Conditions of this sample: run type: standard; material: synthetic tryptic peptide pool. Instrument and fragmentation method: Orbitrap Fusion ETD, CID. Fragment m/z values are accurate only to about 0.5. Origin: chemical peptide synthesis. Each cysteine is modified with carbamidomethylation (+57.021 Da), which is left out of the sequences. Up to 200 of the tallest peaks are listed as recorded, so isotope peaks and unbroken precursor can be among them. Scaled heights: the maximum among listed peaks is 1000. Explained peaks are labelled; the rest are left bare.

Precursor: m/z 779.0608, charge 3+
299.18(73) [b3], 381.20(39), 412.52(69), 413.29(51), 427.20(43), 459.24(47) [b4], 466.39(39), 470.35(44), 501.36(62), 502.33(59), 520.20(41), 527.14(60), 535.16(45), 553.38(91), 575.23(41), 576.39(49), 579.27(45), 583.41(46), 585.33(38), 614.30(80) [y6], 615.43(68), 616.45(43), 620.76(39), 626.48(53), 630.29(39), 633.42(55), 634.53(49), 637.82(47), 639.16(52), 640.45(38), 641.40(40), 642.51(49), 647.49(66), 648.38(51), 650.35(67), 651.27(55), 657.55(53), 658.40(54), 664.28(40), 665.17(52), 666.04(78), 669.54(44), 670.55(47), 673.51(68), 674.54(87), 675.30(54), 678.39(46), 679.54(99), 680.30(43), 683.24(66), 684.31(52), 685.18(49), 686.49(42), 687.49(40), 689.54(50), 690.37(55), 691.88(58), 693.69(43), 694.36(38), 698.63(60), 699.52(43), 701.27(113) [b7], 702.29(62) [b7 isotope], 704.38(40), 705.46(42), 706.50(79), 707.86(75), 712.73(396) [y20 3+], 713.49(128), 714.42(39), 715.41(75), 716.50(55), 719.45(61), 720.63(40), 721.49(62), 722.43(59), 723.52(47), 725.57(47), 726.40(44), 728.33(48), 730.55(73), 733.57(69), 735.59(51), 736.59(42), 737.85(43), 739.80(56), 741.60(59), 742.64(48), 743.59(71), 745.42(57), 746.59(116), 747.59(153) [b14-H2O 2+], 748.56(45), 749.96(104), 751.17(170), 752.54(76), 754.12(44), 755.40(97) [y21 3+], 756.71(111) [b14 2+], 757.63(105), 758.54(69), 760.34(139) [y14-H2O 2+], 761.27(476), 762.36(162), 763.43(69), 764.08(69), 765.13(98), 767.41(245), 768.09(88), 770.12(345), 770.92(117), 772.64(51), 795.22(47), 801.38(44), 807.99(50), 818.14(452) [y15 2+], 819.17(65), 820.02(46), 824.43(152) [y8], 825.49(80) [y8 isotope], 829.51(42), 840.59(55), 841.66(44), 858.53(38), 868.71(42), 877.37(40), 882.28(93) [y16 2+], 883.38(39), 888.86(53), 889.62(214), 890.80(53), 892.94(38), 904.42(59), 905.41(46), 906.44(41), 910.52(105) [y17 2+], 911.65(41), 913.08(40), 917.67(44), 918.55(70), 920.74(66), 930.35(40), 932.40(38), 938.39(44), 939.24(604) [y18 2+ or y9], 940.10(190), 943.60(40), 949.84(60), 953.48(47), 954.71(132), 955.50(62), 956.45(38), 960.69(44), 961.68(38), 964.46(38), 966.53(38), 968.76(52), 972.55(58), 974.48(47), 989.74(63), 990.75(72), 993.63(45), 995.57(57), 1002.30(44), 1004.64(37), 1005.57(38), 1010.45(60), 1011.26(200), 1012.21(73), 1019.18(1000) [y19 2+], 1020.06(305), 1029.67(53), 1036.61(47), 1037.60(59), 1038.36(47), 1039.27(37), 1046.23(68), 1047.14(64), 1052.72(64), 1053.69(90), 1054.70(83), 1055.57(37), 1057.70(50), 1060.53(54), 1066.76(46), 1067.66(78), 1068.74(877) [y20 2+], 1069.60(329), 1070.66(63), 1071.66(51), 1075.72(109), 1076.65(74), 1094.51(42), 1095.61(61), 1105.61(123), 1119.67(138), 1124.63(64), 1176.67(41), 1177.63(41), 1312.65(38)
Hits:
* AQVCGGQPWVTVLDPLSGHTGR | 0.90
Chemical formula: C101H159N31O31S | Monoisotopic mass: 2334.1539 Da | Matched intensity: 27% | Backbone bonds with an ion: 9 of 21 | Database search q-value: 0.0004 | Measured neutral mass: 2334.161 Da | Order not fixed by the main ion series: P8-D14, P15-L16, S17-R22